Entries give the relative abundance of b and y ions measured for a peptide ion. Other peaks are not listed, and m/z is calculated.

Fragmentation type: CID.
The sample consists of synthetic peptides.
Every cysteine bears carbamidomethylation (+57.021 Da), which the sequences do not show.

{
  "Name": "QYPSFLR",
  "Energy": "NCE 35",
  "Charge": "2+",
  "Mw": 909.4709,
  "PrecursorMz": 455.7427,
  "ms2": [[175.119, 45, "y1"], [288.203, 157, "y2"], [292.129, 175, "b2"], [310.182, 999, "y5 2+"], [389.182, 5, "b3"], [391.713, 13, "y6 2+"], [435.271, 71, "y3"], [476.214, 2, "b4"], [522.303, 97, "y4"], [619.356, 501, "y5"], [623.282, 2, "b5"], [736.366, 5, "b6"], [782.420, 5, "y6"]]
}

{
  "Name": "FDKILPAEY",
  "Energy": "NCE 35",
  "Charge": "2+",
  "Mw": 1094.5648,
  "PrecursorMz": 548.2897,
  "ms2": [[182.081, 111, "y1"], [263.103, 16, "b2"], [311.124, 28, "y2"], [357.713, 1, "b6 2+"], [382.161, 12, "y3"], [391.198, 21, "b3"], [393.231, 8, "b7 2+"], [457.753, 237, "b8 2+"], [474.755, 1, "y8 2+"], [479.214, 946, "y4"], [504.282, 92, "b4"], [592.298, 88, "y5"], [617.366, 999, "b5"], [705.382, 21, "y6"], [714.419, 21, "b6"], [785.456, 106, "b7"], [833.477, 41, "y7"], [914.498, 443, "b8"], [948.504, 5, "y8"]]
}

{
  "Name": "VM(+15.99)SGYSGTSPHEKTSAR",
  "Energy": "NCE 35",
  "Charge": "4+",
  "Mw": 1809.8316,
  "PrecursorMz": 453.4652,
  "ms2": [[167.098, 26, "y3 2+"], [175.119, 15, "y1"], [188.115, 1, "y5 3+"], [217.622, 37, "y4 2+"], [231.129, 19, "y6 3+"], [246.156, 13, "y2"], [247.111, 241, "b2"], [276.816, 3, "y7 3+"], [281.669, 20, "y5 2+"], [309.167, 78, "y8 3+"], [333.188, 48, "y3"], [334.143, 47, "b3"], [338.177, 101, "y9 3+"], [346.190, 74, "y6 2+"], [371.860, 210, "y10 3+"], [390.867, 699, "y11 3+"], [391.165, 699, "b4"], [414.720, 231, "y7 2+"], [419.878, 639, "y12 3+"], [434.236, 447, "y4"], [463.246, 999, "y8 2+"], [474.232, 29, "y13 3+"], [493.239, 53, "y14 3+"], [493.558, 53, "b14 3+"], [506.762, 978, "y9 2+"], [522.250, 425, "y15 3+"], [522.568, 425, "b15 3+"], [546.247, 1, "b16 3+"], [554.228, 531, "b5"], [557.286, 837, "y10 2+"], [560.740, 14, "b11 2+"], [562.331, 40, "y5"], [571.262, 158, "y16 3+"], [585.797, 697, "y11 2+"], [625.261, 26, "b12 2+"], [629.313, 184, "y12 2+"], [641.260, 85, "b6"], [689.309, 38, "b13 2+"], [691.373, 24, "y6"], [698.281, 89, "b7"], [710.844, 35, "y13 2+"], [739.833, 15, "b14 2+"], [783.349, 3, "b15 2+"], [799.329, 6, "b8"], [828.432, 3, "y7"], [856.389, 1, "y16 2+"], [886.361, 6, "b9"], [925.485, 2, "y8"], [1113.565, 4, "y10"], [1249.515, 1, "b12"]]
}

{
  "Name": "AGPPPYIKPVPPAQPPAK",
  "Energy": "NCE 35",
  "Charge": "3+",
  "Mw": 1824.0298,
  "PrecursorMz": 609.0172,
  "ms2": [[218.150, 4, "y2"], [226.119, 28, "b3"], [306.179, 1, "y6 2+"], [315.203, 6, "y3"], [323.171, 38, "b4"], [354.706, 31, "y7 2+"], [403.232, 999, "y8 2+"], [412.255, 16, "y4"], [420.224, 12, "b5"], [452.766, 6, "y9 2+"], [501.293, 40, "y10 2+"], [510.797, 313, "b10 2+"], [540.314, 19, "y5"], [559.324, 208, "b11 2+"], [565.340, 69, "y11 2+"], [583.287, 14, "b6"], [621.882, 13, "y12 2+"], [696.372, 167, "b7"], [703.414, 50, "y13 2+"], [707.398, 14, "b14 2+"], [708.404, 229, "y7"], [751.940, 163, "y14 2+"], [755.924, 6, "b15 2+"], [800.466, 594, "y15 2+"], [804.451, 11, "b16 2+"], [805.457, 445, "y8"], [824.466, 35, "b8"], [848.993, 102, "y16 2+"], [877.504, 5, "y17 2+"], [904.525, 8, "y9"], [921.519, 8, "b9"], [1001.578, 13, "y10"], [1020.588, 258, "b10"], [1129.673, 2, "y11"], [1242.757, 1, "y12"]]
}

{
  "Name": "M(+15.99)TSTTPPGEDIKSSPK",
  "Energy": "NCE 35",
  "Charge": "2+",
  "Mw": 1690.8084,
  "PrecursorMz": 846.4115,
  "ms2": [[244.166, 3, "y2"], [249.090, 26, "b2"], [331.198, 6, "y3"], [336.122, 11, "b3"], [418.230, 20, "y4"], [437.170, 8, "b4"], [529.280, 4, "y10 2+"], [538.218, 27, "b5"], [546.325, 23, "y5"], [577.806, 123, "y11 2+"], [628.330, 15, "y12 2+"], [635.271, 6, "b6"], [659.409, 45, "y6"], [678.854, 6, "y13 2+"], [681.316, 1, "b13 2+"], [722.370, 68, "y14 2+"], [732.323, 1, "b7"], [772.894, 9, "y15 2+"], [773.359, 9, "b15 2+"], [774.436, 45, "y7"], [789.345, 11, "b8"], [903.478, 9, "y8"], [918.387, 11, "b9"], [960.500, 29, "y9"], [1033.414, 18, "b10"], [1057.552, 73, "y10"], [1146.498, 8, "b11"], [1154.605, 999, "y11"], [1255.653, 78, "y12"], [1274.593, 6, "b12"], [1356.701, 39, "y13"], [1361.625, 6, "b13"], [1443.733, 17, "y14"], [1448.657, 32, "b14"], [1544.780, 1, "y15"], [1545.710, 4, "b15"]]
}